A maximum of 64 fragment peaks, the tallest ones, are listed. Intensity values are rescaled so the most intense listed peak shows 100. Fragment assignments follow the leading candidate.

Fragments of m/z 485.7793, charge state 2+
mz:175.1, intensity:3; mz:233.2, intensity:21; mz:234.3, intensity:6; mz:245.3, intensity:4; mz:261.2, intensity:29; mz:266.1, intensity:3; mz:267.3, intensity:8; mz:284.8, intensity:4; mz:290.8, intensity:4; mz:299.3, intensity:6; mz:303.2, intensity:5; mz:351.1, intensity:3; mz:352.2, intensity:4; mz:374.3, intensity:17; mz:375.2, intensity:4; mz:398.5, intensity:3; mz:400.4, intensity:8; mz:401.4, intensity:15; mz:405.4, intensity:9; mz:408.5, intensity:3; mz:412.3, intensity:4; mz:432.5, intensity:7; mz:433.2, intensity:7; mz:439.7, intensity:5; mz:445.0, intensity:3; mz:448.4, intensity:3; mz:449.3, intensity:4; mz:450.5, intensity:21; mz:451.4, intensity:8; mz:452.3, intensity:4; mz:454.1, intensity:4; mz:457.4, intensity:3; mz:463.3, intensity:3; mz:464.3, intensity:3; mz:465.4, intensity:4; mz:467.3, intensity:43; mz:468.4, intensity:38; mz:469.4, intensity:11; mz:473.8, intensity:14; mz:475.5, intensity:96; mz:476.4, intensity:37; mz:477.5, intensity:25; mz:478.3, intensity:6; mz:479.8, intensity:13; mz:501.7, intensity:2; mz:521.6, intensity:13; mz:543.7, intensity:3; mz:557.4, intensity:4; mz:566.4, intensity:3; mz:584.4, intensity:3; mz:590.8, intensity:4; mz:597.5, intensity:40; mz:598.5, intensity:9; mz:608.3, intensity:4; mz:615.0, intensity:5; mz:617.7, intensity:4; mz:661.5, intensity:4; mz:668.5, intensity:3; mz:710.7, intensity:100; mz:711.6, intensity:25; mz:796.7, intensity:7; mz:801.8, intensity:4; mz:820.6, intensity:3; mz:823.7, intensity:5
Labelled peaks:
- 233.2: a_2
- 261.2: b_2
- 303.2: y_2
- 374.3: b_3
- 375.2: b_3+i
- 432.5: y_3-18
- 450.5: y_3
- 451.4: y_3+i
- 521.6: b_4
- 597.5: y_4
- 598.5: y_4+i
- 668.5: b_5
- 710.7: y_5
- 711.6: y_5+i
- 796.7: b_6
- 823.7: y_6
Sequence: FLLFFQR, high, 99%
Precursor mass error: +0.4 ppm | Intensity explained: 41% | Cleavages seen: 6 of 6 | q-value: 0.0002

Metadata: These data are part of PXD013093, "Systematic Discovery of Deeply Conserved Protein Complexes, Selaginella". The sample material stems from Selaginella moellendorffii. Sample conditions: run type: fraction series; material: green tissue; extract: native protein extract, size exclusion chromatography; fraction: SEC fraction 04. Protease: trypsin. Spectra from Orbitrap Fusion Lumos. Low-resolution MS/MS; allow 0.5 m/z on fragment masses.